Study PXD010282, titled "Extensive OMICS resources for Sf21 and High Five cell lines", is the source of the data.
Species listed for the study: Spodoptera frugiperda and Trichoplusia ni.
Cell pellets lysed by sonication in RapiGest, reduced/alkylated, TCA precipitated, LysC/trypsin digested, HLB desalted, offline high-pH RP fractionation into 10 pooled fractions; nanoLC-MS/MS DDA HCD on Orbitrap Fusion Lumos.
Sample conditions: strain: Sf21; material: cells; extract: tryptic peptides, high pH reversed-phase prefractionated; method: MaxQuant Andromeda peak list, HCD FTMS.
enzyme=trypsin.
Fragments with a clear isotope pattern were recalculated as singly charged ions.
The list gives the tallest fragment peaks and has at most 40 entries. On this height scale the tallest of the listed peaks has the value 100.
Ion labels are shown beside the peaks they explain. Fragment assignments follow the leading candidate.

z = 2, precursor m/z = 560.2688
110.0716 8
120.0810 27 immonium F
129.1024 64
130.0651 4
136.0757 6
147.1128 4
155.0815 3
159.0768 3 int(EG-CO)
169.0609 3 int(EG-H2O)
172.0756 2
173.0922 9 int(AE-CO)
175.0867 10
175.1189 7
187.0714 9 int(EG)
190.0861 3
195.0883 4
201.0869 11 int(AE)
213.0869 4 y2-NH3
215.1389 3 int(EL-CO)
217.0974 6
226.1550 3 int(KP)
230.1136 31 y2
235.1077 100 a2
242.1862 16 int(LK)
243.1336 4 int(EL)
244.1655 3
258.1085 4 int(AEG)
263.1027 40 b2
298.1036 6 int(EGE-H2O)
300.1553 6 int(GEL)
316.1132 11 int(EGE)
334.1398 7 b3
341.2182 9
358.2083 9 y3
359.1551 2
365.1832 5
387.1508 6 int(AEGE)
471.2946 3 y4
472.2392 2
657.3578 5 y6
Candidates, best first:
1. DFAEGELKPN [secure, 99%]
PTMs: none; Formula: C49H74N12O18; Precursor error: -1.2 ppm; Matched intensity: 69%